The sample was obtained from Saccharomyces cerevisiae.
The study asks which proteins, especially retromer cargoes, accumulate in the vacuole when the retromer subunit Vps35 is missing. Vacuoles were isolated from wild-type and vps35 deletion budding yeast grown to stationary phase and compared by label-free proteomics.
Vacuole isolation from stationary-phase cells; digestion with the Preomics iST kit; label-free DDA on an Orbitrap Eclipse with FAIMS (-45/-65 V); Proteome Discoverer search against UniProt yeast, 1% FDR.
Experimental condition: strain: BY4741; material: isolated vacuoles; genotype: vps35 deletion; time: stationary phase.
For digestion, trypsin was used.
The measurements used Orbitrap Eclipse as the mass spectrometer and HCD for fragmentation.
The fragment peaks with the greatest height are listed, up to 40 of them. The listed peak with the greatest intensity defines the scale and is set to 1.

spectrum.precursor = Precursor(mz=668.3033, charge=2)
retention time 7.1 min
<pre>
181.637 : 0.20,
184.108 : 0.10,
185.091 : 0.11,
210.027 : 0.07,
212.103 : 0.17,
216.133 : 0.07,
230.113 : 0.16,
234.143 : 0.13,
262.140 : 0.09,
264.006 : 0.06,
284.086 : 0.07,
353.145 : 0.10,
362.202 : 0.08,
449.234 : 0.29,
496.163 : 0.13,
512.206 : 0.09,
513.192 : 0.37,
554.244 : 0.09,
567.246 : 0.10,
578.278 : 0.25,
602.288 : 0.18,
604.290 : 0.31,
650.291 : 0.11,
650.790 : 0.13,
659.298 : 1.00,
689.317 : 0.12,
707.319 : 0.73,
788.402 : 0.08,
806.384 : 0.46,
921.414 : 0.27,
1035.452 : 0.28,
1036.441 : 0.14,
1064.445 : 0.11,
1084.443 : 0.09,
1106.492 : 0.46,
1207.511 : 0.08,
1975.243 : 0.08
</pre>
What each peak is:
b2-18	212.103
y2-18	216.133
b2	230.113
y2	234.143
y3	362.202
y4	449.234
b5-18	512.206
b5-17	513.192
y5	578.278
parent-18^2	659.298
y6	707.319
y7	806.384
y8	921.414
y9	1035.452
b10-18	1084.443
y10	1106.492
Peptide candidates:
1. QTANDVEESQSK (99%)
Formula: C52H86N16O25; Theoretical neutral mass: 1334.5950 Da; Error: -2.2 ppm; Intensity explained: 66%; Organism: Saccharomyces cerevisiae; Observed mass: 1334.592 Da; Stretches of unproven order: Q1-T2, S11-K12